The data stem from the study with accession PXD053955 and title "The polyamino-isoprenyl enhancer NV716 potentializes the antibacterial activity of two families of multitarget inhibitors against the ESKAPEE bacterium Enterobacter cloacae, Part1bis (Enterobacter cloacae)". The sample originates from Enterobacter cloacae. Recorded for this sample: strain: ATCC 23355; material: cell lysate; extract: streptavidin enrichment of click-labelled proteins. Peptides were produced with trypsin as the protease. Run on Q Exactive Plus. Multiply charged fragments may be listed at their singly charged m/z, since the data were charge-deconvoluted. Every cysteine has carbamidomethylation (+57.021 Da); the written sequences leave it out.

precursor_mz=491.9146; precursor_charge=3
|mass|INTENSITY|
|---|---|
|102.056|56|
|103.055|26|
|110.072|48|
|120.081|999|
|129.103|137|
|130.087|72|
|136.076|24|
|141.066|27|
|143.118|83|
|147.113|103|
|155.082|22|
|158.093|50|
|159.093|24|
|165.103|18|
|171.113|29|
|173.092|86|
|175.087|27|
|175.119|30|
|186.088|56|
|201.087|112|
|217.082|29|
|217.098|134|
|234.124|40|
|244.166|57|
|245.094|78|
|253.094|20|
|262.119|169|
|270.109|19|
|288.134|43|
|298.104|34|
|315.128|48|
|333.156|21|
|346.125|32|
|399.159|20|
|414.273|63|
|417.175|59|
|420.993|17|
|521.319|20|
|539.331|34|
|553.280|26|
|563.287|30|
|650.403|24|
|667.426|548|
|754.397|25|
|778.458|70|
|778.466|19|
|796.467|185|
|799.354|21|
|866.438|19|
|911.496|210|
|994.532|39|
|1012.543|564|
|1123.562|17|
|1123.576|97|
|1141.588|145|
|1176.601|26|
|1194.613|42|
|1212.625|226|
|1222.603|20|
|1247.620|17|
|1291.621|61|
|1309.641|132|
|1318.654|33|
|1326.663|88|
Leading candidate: FNAETDEPRPGLK - 99%
Modifications: none; Theoretical neutral mass: 1472.7260 Da; Intensity explained: 80%; Bond coverage: 9 of 12; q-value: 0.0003; Species: Enterobacter cloacae; Precursor neutral mass: 1472.722 Da; Residues the ladder does not order: P8-R9, P10-L12
Fragment annotation:
ion	m/z
y1	147.11
y4	414.27
y6	667.43
y7	796.47
y8	911.50
y9	1012.54
y10	1141.59
y11	1212.63
y12	1326.66
b2	262.12
b3	333.16
y1-H2O	129.10
y1-NH3	130.09
y6-NH3	650.40
y7-H2O	778.46
y9-H2O	994.53
y10-H2O	1123.58
y11-H2O	1194.61
b2-NH3	245.09
a2	234.12
internal GL-CO	143.12
internal PG	155.08
internal NA-CO	158.09
internal GL	171.11
internal AE-CO	173.09
internal NA	186.09
internal AE	201.09
internal TD	217.08
internal NAE	315.13
internal ETD	346.13
internal PRPGL	521.32
imm E	102.06
imm F	120.08